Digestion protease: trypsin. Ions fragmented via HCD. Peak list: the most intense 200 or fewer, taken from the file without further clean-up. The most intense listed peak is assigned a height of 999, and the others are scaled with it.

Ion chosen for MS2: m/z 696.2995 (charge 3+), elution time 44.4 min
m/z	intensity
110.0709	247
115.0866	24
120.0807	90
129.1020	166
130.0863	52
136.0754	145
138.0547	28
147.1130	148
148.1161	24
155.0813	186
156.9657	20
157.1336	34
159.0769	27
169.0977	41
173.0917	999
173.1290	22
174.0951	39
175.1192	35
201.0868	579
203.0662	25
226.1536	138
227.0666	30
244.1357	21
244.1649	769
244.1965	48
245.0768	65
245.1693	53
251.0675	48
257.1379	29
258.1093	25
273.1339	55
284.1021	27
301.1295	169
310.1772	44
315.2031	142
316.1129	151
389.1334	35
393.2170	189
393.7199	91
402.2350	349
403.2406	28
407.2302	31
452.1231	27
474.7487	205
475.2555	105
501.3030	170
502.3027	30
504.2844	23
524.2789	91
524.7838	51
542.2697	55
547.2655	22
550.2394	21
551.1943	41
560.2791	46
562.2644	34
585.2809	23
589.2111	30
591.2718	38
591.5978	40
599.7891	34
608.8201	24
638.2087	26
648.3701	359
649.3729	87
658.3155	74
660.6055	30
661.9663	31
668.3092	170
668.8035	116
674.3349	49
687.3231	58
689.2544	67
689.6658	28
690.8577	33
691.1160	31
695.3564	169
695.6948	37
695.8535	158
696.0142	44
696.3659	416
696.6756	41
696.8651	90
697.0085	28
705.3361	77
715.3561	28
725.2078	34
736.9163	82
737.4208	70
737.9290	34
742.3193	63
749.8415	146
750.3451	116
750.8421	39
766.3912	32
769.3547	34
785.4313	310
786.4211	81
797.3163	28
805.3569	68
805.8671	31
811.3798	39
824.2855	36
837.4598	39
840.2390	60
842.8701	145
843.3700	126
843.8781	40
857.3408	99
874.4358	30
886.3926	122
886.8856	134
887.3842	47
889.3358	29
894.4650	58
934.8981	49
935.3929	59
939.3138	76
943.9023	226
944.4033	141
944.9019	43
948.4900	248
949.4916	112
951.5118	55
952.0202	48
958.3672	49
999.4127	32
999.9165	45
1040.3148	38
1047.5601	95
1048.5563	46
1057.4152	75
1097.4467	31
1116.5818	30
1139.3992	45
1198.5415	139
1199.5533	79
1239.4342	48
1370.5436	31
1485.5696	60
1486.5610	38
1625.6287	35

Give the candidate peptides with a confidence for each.
1. AEDSGEYHC[Trioxidation]VYHFVSAPK (prob. 90%)

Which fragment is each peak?
110.07 -> H immonium, 120.08 -> F immonium, 129.10 -> y1-H2O, 130.09 -> y1-NH3, 136.08 -> Y immonium, 147.11 -> y1, 148.12 -> y1 13C, 159.08 -> int SA, 169.10 -> int AP, 173.09 -> a2, 174.10 -> a2 13C, 201.09 -> b2, 203.07 -> int DS, 226.15 -> y2-H2O, 227.07 -> int ED-H2O, 244.16 -> y2, 245.08 -> int ED, 245.17 -> y2 13C, 251.07 -> int C[Trioxidation]V, 273.13 -> int YH-CO, 301.13 -> int YH, 315.20 -> y3, 316.11 -> b3, 393.22 -> y7 2+, 393.72 -> y7 2+ 13C, 402.24 -> y4, 403.24 -> y4 13C, 452.12 -> int YHC[Trioxidation], 474.75 -> y8 2+, 501.30 -> y5, 502.30 -> y5 13C, 524.28 -> y9 2+, 524.78 -> y9 2+ 13C, 547.27 -> int VYHF, 551.19 -> int YHC[Trioxidation]V, 589.21 -> b6, 591.27 -> y10-NH3 2+, 599.79 -> y10 2+, 648.37 -> y6, 649.37 -> y6 13C, 668.31 -> y11 2+, 749.84 -> y12 2+, 750.35 -> y12 2+ 13C, 750.84 -> y12 2+ 13C2, 785.43 -> y7, 805.36 -> y13-H2O 2+, 842.87 -> y14 2+, 843.37 -> y14 2+ 13C, 843.88 -> y14 2+ 13C2, 886.39 -> y15 2+, 889.34 -> b8, 934.90 -> y16-H2O 2+, 935.39 -> y16-H2O 2+ 13C, 943.90 -> y16 2+, 944.40 -> y16 2+ 13C, 944.90 -> y16 2+ 13C2, 948.49 -> y8, 949.49 -> y8 13C, 999.41 -> y17-H2O 2+, 999.92 -> y17-NH3 2+, 1040.31 -> b9, 1047.56 -> y9, 1048.56 -> y9 13C, 1139.40 -> b10, 1198.54 -> y10, 1199.55 -> y10 13C

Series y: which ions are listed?
y1, y2, y3, y4, y5, y6, y7, y8, y9, y10, y11, y12, y14, y15 and y16.

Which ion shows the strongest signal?
The peak at m/z 173.0917 is assigned to a2, which represents the first 2 residues (AE), charge 1+, minus CO.

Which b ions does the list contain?
b2, b3, b6, b8, b9 and b10.

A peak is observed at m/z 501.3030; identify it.
m/z 501.3030 is assigned as y5, that is, the last 5 residues (VSAPK), charge 1+.